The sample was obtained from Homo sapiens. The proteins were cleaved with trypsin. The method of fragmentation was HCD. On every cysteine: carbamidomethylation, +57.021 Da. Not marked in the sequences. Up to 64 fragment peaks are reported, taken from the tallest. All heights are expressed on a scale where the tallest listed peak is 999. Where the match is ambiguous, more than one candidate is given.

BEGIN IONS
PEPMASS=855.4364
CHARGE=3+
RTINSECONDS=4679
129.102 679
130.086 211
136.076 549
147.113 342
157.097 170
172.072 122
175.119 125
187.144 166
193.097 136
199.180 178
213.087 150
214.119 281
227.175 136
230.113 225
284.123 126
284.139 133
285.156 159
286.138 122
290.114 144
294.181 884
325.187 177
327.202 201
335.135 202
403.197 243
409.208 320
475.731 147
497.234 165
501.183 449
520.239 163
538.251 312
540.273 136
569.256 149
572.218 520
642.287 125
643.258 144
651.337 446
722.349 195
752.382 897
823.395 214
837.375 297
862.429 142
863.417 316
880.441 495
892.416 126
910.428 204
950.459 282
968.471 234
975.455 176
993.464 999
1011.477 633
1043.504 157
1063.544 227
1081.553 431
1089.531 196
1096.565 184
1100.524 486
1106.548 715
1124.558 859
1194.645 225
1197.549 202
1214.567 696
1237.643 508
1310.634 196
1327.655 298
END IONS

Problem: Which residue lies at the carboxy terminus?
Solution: Lysine, written K.

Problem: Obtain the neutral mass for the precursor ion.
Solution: By the relation M = (m/z − 1.00728) × 3, M is 2563.287 Da.

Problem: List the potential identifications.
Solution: [+43.0058]-IGLEEHTSTLLLNGYQTLEDFK
Posterior probability: 99%
Not ruled out: none found

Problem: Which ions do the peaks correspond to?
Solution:
- 147.113: y1
- 294.181: y2
- 409.208: y3
- 538.251: y4
- 651.337: y5
- 752.382: y6
- 880.441: y7
- 1043.504: y8
- 1100.524: y9
- 1214.567: y10
- 1327.655: y11
- 157.097: b1
- 214.119: b2
- 327.202: b3
- 722.349: b6
- 823.395: b7
- 910.428: b8
- 1011.477: b9
- 1124.558: b10
- 1237.643: b11
- 130.086: y1-17
- 520.239: y4-18
- 862.429: y7-18
- 863.417: y7-17
- 1197.549: y10-17
- 1310.634: y11-17
- 403.197: b7-18^2+
- 892.416: b8-18
- 993.464: b9-18
- 497.234: b9-18^2+
- 1106.548: b10-18
- 129.102: a1
- 1096.565: a10
- 172.072: NG internal
- 199.180: LL-28 internal
- 227.175: LL internal
- 230.113: QT internal
- 285.156: LNG internal
- 335.135: NGY internal
- 136.076: Imm-Y

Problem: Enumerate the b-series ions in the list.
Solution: b1, b2, b3, b6, b7, b8, b9, b10 and b11.

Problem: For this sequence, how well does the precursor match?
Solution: m/z (calc) = 855.4341; error = +2.6 ppm.